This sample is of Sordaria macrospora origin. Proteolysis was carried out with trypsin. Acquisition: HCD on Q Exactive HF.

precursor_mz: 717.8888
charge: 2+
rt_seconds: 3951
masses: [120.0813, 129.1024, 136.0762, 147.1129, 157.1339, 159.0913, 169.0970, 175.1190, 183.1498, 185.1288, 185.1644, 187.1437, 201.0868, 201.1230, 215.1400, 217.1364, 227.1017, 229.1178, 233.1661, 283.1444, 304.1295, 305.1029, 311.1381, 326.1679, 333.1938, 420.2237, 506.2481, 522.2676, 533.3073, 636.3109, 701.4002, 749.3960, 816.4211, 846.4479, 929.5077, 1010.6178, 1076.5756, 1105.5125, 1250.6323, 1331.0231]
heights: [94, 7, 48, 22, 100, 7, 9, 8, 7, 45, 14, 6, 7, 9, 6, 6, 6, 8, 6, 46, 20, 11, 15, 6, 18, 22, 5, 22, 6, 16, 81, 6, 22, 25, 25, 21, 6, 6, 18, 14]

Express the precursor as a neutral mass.
1433.763 Da, obtained as 2 × (m/z − 1.00728).

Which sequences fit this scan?
AISSFIDPALSWK
Estimated probability: 99%
Competing matches: n/a

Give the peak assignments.
157.1339	a2
120.0813	immonium F
701.4002	y6
185.1288	b2
929.5077	y8
420.2237	y3
147.1129	y1
816.4211	y7
333.1938	y2
1250.6323	y11
201.1230	int. IS
169.0970	int. PA
229.1178	int. ID
129.1024	y1-H2O
159.0913	immonium W
533.3073	y4
1076.5756	y9
326.1679	int. IDP

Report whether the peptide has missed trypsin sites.
No missed sites.